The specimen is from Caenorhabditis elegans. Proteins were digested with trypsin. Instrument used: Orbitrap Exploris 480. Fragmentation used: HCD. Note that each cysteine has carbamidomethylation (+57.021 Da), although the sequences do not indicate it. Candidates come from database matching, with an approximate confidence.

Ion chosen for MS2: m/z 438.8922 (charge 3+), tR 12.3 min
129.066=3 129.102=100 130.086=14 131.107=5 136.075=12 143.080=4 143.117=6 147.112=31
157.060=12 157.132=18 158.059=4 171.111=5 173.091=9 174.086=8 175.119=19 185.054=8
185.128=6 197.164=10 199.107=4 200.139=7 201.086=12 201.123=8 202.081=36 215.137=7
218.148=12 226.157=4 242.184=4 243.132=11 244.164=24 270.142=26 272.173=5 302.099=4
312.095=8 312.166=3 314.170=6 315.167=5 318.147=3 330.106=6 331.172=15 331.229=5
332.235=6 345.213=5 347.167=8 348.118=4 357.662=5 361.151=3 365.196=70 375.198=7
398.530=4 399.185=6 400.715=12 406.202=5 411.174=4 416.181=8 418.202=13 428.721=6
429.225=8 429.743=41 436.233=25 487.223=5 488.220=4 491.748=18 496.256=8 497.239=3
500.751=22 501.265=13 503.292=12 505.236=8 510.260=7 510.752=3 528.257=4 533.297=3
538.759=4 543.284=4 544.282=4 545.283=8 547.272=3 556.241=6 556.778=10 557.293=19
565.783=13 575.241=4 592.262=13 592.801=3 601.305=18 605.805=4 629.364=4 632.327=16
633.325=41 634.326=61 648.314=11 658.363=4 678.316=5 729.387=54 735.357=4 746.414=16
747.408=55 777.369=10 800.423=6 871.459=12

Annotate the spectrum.
y6++ = 365.196, y6 = 729.387, b2 = 202.081, y8++ = 436.233, y9++ = 500.751, y10++ = 557.293, y1 = 175.119, y9-H2O++ = 491.748, y5 = 632.327, y7++ = 400.715, y4 = 503.292, y8 = 871.459, a2 = 174.086, b2-NH3 = 185.054, y3 = 375.198, internal LEA = 314.170, y7 = 800.423, b3 = 315.167, y11-NH3++ = 605.805, b5-H2O = 497.239

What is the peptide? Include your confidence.
SNLEAAPEKAER, confident, 99%